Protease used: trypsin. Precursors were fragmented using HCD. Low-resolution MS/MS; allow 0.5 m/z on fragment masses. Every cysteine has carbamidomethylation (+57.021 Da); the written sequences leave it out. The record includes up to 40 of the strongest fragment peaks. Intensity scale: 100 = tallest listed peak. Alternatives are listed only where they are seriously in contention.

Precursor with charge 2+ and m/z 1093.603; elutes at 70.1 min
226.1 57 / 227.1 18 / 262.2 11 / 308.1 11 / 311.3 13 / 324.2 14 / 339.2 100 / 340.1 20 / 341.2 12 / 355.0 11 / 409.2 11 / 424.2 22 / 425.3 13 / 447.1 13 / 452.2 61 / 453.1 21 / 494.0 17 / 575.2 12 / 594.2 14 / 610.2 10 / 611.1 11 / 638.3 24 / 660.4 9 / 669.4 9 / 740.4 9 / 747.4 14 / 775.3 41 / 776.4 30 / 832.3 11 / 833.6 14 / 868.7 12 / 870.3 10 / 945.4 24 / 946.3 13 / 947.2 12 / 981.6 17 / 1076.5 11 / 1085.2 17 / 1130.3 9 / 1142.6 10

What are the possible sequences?
PQLIWHGLPLYQAFLFSR (prob. 99%)

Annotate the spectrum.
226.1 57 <b2> / 227.1 18 <?> / 262.2 11 <y2> / 308.1 11 <?> / 311.3 13 <a3> / 324.2 14 <?> / 339.2 100 <b3> / 340.1 20 <?> / 341.2 12 <?> / 355.0 11 <?> / 409.2 11 <y3> / 424.2 22 <a4> / 425.3 13 <?> / 447.1 13 <?> / 452.2 61 <b4> / 453.1 21 <b4 M+1> / 494.0 17 <?> / 575.2 12 <?> / 594.2 14 <?> / 610.2 10 <a5> / 611.1 11 <?> / 638.3 24 <b5> / 660.4 9 <?> / 669.4 9 <y5> / 740.4 9 <y6> / 747.4 14 <a6> / 775.3 41 <b6> / 776.4 30 <?> / 832.3 11 <b7> / 833.6 14 <?> / 868.7 12 <?> / 870.3 10 <?> / 945.4 24 <b8> / 946.3 13 <b8 M+1> / 947.2 12 <?> / 981.6 17 <?> / 1076.5 11 <?> / 1085.2 17 <?> / 1130.3 9 <?> / 1142.6 10 <?>

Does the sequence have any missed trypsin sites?
No, none.

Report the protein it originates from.
Pyruvate dehydrogenase E1 component subunit alpha (pdhA, P21881), residues 109 to 126.

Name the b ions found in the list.
b2, b3, b4, b5, b6, b7 and b8.

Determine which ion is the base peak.
mz=339.2; ion=b3; description=the first 3 residues (PQL), charge 1+